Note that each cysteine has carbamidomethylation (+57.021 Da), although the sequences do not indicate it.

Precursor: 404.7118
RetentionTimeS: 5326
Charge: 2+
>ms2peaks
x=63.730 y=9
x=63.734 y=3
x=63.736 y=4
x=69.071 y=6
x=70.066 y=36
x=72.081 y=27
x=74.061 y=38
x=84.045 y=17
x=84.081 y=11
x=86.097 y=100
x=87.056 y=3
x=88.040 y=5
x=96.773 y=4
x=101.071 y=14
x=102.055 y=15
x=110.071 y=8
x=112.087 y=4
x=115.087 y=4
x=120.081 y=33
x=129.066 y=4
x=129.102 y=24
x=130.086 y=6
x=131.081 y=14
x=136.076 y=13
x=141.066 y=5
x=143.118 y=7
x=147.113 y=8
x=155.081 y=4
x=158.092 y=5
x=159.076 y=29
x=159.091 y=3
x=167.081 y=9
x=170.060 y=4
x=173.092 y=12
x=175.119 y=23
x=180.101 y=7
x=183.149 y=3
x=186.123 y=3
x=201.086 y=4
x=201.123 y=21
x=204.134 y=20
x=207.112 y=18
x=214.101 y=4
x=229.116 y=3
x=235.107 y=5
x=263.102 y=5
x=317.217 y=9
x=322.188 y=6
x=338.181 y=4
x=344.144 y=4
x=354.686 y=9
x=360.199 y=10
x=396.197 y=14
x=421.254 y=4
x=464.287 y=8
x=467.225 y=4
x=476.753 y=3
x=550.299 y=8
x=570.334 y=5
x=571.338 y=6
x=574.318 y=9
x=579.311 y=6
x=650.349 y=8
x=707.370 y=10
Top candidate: not identified
Observed mass: 807.409 Da

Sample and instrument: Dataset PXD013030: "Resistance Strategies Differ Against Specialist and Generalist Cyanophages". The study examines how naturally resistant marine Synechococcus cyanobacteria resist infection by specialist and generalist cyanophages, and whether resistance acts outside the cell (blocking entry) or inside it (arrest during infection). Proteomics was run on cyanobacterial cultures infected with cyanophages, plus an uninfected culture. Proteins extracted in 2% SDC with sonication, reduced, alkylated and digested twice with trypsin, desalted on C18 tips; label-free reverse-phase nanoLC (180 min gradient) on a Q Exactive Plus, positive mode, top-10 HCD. Experimental condition: organism: Synechococcus; treatment: cyanophage infection. Cleavage enzyme: trypsin. The data were collected using HCD fragmentation.